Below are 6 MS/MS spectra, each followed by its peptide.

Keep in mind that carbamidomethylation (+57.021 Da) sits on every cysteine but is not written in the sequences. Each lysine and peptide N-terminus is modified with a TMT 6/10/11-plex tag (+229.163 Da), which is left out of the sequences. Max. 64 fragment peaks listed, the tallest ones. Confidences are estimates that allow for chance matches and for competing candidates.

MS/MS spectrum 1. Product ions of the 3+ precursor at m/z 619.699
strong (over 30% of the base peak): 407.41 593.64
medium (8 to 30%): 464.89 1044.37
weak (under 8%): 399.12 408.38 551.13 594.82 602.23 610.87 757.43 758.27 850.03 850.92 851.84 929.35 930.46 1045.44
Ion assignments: 407.41 y5++ or b6++, 464.89 y6++, 929.35 b7+, 930.46 b7+ isotope, 1044.37 b8+, 1045.44 b8+ isotope
Leading candidate: LATIEGDDPALRK [probable, 90%]
Elemental formula: C76[13C]8H143N19[15N]2O25
Bonds covered: 2 of 12
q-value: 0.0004
Source protein: PH and SEC7 domain-containing protein 2 (Psd2, Q6P1I6)
Precursor neutral mass: 1856.075 Da

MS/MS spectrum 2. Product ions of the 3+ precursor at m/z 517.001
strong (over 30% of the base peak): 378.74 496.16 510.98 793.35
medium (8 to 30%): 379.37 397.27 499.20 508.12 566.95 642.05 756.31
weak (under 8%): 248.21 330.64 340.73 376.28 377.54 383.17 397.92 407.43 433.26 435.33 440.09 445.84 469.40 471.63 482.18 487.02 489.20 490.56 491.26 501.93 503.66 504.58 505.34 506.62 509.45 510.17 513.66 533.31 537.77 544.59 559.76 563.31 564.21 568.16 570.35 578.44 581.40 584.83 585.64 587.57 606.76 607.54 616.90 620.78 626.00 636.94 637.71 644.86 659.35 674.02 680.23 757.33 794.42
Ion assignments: 376.28 y1+, 378.74 y5++, 397.27 b5++, 510.98 parent-H2O+++, 566.95 b3+, 659.35 y4+, 680.23 b4+, 756.31 y5+, 757.33 y5+ isotope, 793.35 b5+, 794.42 b5+ isotope
Leading candidate: SIHILPPSVK [secure, 99%]
Elemental formula: C67[13C]8H127N15[15N]2O17
Bonds covered: 5 of 9
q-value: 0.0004
Source protein: Leucine-rich repeat protein SHOC-2 (Shoc2, O88520)
Precursor neutral mass: 1547.981 Da

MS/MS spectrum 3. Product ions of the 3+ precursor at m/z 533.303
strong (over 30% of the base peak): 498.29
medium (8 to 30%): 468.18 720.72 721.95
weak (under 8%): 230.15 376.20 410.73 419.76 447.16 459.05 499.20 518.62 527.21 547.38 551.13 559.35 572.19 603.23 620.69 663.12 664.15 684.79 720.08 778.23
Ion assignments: 376.20 y1+, 410.73 b5++, 447.16 y2+, 468.18 b6++ or y6++, 527.21 parent-H2O+++, 664.15 b4+, 778.23 y5+
Leading candidate: YSALRDESAK [probable, 90%]
Elemental formula: C64[13C]8H118N16[15N]2O22
Bonds covered: 4 of 9
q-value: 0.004
Source protein: Liprin-alpha 4 (Ppfia4, B8QI36)
Precursor neutral mass: 1596.887 Da

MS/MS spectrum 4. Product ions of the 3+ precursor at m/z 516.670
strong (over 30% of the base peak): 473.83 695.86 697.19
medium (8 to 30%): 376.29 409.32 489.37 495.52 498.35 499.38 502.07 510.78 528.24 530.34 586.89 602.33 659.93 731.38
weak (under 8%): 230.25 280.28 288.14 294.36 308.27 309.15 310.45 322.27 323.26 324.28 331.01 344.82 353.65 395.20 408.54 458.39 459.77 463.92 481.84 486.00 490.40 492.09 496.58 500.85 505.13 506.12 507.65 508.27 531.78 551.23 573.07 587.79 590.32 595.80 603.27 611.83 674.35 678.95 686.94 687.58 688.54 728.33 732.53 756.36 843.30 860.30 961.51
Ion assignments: 376.29 y1+, 409.32 b3++, 473.83 b4++, 489.37 y2+, 510.78 parent-H2O+++, 530.34 b5++, 586.89 b6++, 602.33 y3+, 603.27 y3+ isotope, 688.54 b2+, 731.38 y4+, 732.53 y4+ isotope, 961.51 y6+
Leading candidate: KTEELLK [secure, 99%]
Elemental formula: C62[13C]12H129N12[15N]3O19
Bonds covered: 6 of 6
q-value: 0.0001
Source protein: Hamartin (Tsc1, Q9EP53)
Precursor neutral mass: 1546.988 Da

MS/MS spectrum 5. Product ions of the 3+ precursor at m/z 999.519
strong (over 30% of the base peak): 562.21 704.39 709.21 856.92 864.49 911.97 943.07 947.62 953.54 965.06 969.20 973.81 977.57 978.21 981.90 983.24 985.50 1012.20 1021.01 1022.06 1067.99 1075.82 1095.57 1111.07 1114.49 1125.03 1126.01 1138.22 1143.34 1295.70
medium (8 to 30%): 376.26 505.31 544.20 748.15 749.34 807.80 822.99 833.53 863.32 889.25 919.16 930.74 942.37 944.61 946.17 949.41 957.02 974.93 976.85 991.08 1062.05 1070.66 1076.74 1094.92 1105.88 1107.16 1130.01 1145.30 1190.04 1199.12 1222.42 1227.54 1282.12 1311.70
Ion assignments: 376.26 y1+, 544.20 y3+, 863.32 y6+, 944.61 b14++, 1012.20 y15++, 1067.99 b16++, 1125.03 b17++, 1227.54 b19++
Leading candidate: LVQSFAVVLFECHQMDDFGPAK [probable, 90%]
Elemental formula: C131[13C]8H212N30[15N]2O37S2
Bonds covered: 6 of 21
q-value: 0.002
Precursor neutral mass: 2995.535 Da

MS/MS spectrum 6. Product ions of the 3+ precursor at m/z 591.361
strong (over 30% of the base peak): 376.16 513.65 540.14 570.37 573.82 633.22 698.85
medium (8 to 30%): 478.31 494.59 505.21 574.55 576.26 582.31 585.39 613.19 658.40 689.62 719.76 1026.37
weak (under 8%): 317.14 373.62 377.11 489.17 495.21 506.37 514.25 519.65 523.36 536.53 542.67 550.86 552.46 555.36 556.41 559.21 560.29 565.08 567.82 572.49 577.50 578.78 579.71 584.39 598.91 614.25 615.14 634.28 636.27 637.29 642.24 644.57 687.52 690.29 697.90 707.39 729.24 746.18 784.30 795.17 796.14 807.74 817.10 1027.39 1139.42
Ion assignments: 376.16 y1+, 377.11 y1+ isotope, 478.31 b8++, 494.59 y8++, 505.21 y2+, 506.37 y2+ isotope, 513.65 b9++, 570.37 b10++, 584.39 b3+, 585.39 parent-H2O+++, 633.22 y3+, 698.85 b12++, 784.30 b5+, 1026.37 b9+, 1027.39 b9+ isotope
Leading candidate: IIQTVGGGAIQEK [secure, 99%]
Elemental formula: C73[13C]8H140N18[15N]2O23
Bonds covered: 7 of 12
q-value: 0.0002
Source protein: Ral GTPase-activating protein subunit alpha-2 (Ralgapa2, A3KGS3)
Precursor neutral mass: 1771.061 Da

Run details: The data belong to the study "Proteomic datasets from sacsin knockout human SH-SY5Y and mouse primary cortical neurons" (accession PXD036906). In terms of species, the sample is from Mus musculus. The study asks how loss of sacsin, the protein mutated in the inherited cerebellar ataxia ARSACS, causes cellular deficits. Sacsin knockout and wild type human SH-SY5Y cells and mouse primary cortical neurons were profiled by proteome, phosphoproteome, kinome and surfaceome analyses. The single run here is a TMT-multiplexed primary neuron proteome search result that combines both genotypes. The protease used was trypsin. The fragments were produced by CID. Fragment tolerance: 0.5 m/z.